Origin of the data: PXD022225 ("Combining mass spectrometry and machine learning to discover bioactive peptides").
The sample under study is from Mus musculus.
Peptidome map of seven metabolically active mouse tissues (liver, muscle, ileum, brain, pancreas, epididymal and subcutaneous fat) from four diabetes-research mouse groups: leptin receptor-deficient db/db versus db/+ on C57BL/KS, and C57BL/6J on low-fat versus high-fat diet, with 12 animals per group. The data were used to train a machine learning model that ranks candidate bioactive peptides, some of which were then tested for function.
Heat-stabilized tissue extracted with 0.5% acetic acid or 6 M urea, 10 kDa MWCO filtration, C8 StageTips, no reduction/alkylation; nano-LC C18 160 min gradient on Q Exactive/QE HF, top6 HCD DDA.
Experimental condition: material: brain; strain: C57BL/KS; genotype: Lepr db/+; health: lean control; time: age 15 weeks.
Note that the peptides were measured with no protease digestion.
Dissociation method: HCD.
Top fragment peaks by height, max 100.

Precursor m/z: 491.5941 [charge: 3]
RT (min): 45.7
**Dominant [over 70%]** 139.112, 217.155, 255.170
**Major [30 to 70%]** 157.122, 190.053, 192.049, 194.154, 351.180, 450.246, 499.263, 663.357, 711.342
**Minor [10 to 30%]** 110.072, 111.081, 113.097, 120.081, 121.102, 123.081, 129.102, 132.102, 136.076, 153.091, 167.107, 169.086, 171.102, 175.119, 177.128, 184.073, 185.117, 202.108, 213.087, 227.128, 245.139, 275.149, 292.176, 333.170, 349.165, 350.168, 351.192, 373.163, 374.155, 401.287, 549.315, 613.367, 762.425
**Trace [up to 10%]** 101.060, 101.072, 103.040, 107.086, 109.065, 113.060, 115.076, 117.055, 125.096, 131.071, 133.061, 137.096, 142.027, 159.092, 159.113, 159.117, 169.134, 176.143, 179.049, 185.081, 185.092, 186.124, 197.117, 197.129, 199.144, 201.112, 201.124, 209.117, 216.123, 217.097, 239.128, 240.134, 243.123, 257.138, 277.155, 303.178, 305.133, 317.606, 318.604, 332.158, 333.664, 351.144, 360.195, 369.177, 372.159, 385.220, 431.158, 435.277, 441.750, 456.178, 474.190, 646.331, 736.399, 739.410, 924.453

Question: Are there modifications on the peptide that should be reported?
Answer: No, none.

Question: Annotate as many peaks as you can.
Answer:
mz,ion
101.072,immonium Q
120.081,immonium F
175.119,y1
303.178,y2
385.220,b3
450.246,y3
499.263,b4
549.315,y4
646.331,y5-NH3
663.357,y5
711.342,b6
762.425,y6
924.453,b8

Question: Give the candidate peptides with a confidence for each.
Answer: RDLNPDVNVFQR (0.99)

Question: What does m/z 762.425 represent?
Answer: It is y6 at m/z 762.425: the last 6 residues (VNVFQR), charge 1+.

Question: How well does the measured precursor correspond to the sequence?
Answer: Using the theoretical m/z of 491.5917, one obtains an error of +4.9 ppm.

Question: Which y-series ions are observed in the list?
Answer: y1, y2, y3, y4, y5 and y6.

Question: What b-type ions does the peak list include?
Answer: b3, b4, b6 and b8.